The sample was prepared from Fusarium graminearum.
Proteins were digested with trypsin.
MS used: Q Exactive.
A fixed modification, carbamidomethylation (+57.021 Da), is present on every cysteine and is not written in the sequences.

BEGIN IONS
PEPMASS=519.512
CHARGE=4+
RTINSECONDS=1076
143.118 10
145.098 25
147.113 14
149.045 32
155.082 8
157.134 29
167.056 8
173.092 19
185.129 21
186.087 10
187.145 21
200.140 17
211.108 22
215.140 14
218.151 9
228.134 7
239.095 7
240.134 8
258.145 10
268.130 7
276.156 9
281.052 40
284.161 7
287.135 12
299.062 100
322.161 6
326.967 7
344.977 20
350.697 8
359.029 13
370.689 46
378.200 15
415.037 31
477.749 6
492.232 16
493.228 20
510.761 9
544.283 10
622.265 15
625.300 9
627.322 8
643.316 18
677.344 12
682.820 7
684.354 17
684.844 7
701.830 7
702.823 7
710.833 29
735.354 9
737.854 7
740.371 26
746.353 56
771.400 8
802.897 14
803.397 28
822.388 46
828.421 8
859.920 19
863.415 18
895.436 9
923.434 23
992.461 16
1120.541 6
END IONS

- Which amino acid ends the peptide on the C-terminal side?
  Lysine, K.

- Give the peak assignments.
  y1 (147.113); y2 (276.156); y4 (492.232); y6 (677.344); y8 (863.415); y9 (992.461); y10 (1120.541); y11++ (625.300); y13++ (710.833); y14++ (746.353); y15++ (802.897); y16++ (859.920); y17++ (895.436); b2 (185.129); y2-H2O (258.145); y13-H2O++ (701.830); a2 (157.134); TAN internal (287.135)

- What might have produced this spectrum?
  LATANLAGNEKEGEGKSEEK
Confidence: high, 99%

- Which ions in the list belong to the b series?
  b2.

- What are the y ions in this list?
  y1, y2, y4, y6, y8, y9, y10, y11, y13, y14, y15, y16 and y17.

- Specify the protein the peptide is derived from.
  Eukaryotic translation initiation factor 3 subunit F (FUG_LOCUS35227, A0A2H3FKM3, Gibberella zeae), residues 305 to 324.